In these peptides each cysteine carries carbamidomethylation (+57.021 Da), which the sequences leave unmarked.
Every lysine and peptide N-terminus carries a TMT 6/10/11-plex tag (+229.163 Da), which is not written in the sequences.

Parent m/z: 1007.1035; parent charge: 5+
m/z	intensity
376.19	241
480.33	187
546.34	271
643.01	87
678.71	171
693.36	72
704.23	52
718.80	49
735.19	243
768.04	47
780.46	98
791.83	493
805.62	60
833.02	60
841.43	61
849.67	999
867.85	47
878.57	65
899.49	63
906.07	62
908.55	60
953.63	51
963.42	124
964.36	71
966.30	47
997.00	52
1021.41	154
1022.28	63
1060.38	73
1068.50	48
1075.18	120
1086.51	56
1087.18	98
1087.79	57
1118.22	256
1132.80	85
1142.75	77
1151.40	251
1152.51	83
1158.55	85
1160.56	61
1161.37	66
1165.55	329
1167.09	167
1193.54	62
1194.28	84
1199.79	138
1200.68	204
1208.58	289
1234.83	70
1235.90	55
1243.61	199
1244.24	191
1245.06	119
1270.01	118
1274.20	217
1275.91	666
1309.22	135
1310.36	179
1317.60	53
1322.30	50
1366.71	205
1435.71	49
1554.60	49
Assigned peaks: b11++ at 791.83 | y9+ at 1208.58 | y3+ at 546.34 | y8+ or b17++ at 1151.40 | b10++ at 735.19 | y1+ at 376.19 | y20++ at 1243.61 | b5++ at 480.33 | b9++ at 678.71 | b15++ at 1021.41 | y21++ at 1309.22 | b14++ at 963.42 | y5+ at 780.46 | b8++ at 643.01 | y4+ at 693.36 | b13++ at 899.49 | y14++ at 906.07 | y13++ at 841.43 | y6+ at 908.55 | b16++ at 1086.51 | y11+ at 1435.71 | y12++ at 768.04
Call: TASIKPEVALLDTQDMENMSDDDGWEFVNLGDQQSFGIK (secure)
Modifications: only the fixed ones; Theoretical neutral mass: 5030.4774 Da; Precursor mass error: +0.7 ppm; Intensity explained: 38%; Backbone bonds with an ion: 21 of 38; Source protein: Importin-5 (IPO5, O00410); Protein's organism: Homo sapiens; Precursor neutral mass: 5030.481 Da; Residues whose order the peaks leave open: T1-K5, P6-V8, D12-T13, E17-N18, S20-W25, N29-L30, G31-Q33, G37-I38

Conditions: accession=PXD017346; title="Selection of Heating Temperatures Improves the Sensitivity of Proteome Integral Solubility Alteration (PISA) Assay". Sample from Homo sapiens. Lysates reduced (TCEP), alkylated (iodoacetamide), SP3 on-bead Lys-C/trypsin digestion, TMT labelling, pooling, high-pH reversed-phase fractionation into 24 fractions; LC-MS/MS with FAIMS on Orbitrap Fusion. Recorded for this sample: material: cell line lysate. The protease here was trypsin. The instrument in this experiment was Orbitrap Fusion; ions were fragmented by CID. MS2 resolution: low (0.5 m/z tolerance).